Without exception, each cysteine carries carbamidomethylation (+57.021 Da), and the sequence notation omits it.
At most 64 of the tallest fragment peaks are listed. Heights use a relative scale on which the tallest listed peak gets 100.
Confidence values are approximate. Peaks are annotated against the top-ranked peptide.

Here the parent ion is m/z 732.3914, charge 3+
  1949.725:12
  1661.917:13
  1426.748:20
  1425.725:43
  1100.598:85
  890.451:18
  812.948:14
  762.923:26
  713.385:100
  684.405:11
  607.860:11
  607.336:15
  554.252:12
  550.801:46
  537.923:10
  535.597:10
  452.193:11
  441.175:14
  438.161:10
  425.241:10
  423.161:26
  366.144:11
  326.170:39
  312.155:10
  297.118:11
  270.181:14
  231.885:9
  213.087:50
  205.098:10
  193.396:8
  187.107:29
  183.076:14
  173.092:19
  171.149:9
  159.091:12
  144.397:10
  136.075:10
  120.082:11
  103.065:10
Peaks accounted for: 890.451 (y7), 1100.598 (y9), 550.801 (y9++), 607.336 (y10++), 713.385 (y12++), 762.923 (y13++), 183.076 (b2-H2O), 297.118 (b4-H2O), 441.175 (b6-H2O), 554.252 (b7-H2O), 173.092 (a2), 213.087 (int(PD)), 270.181 (int(GLV)), 312.155 (int(VPD)), 326.170 (int(PDI)), 425.241 (int(VPDI))
First choice: EAGGSGLVVPDIPLEETDKLR
ID confidence: 90%
Also possible: nothing close
Formula: C95H159N25O34 | Error: +1.9 ppm | Matched intensity: 60% | Bonds covered: 5 of 20 | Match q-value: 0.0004 | Order not shown by the fragments: E1-V8, P10-D11, P13-L14, E15-R21

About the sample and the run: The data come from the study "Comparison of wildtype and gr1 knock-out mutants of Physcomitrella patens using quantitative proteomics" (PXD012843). Source species: Physcomitrium patens. Recorded for this sample: material: protonema; treatment: high light; time: 1 h; mixed genotypes: wild type background (plastid roGFP2 sensor line) and gr1 knockout. The digestion used trypsin. How were the spectra acquired? On Q Exactive, using HCD.